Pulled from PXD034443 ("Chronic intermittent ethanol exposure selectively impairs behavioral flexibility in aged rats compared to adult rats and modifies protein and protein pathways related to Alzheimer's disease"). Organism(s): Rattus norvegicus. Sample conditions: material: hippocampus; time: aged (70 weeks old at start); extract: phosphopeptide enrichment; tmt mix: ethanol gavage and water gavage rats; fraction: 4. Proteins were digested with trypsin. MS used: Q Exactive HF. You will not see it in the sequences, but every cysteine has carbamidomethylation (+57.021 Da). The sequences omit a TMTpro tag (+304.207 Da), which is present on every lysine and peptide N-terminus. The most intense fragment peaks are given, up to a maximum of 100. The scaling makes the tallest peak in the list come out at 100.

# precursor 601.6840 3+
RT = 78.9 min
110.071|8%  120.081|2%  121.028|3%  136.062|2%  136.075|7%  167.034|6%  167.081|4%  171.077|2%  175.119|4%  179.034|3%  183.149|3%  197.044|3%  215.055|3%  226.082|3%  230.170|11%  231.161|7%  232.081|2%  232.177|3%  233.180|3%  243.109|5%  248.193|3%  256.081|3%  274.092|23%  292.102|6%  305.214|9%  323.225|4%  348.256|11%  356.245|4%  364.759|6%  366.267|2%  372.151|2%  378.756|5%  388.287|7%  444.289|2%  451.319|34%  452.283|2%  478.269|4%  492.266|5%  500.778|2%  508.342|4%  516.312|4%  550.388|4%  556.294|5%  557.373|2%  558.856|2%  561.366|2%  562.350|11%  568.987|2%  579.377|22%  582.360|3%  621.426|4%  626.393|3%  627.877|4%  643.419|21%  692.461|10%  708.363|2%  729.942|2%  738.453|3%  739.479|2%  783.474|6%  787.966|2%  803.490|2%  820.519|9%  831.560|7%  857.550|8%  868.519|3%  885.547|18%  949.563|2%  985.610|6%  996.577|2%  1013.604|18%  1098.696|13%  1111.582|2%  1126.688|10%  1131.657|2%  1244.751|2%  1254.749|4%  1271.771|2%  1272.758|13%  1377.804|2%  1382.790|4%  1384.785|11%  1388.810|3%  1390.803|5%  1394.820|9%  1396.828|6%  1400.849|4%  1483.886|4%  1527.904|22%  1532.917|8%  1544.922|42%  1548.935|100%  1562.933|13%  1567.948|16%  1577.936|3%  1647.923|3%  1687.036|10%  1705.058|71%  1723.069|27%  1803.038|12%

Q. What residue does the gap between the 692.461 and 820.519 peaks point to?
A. The peaks are 128.058 apart, matching glutamine (Q) with residue mass 128.059.

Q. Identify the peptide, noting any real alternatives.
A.
- RLS(ph)LEQIQK 99%

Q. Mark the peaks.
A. 451.319 (y(1) +K) | 579.377 (y(2) +Q) | 692.461 (y(3) +I) | 820.519 (y(4) +Q) | 949.563 (y(5) +E) | 231.161 (b(1) 2+ +R) | 492.266 (b(5) 2+) | 1111.582 (b(6) +Q) | 556.294 (b(6) 2+) | 561.366 (y(2)-H2O) | 562.350 (y(2)-NH3) | 803.490 (y(4)-NH3) | 1131.657 (y(7)-H3PO4) | 1244.751 (y(8)-H3PO4) | 557.373 (b(2)-NH3) | 643.419 (b(3)-H3PO4) | 378.756 (b(4)-H3PO4 2+) | 885.547 (b(5)-H3PO4) | 1013.604 (b(6)-H3PO4) | 1126.688 (b(7)-H3PO4) | 1254.749 (b(8)-H3PO4) | 627.877 (b(8)-H3PO4 2+) | 1803.038 (precursor) | 305.214 (whole tag)

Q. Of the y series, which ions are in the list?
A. y1, y2, y3, y4 and y5.

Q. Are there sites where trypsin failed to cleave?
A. 1 skipped, after R1.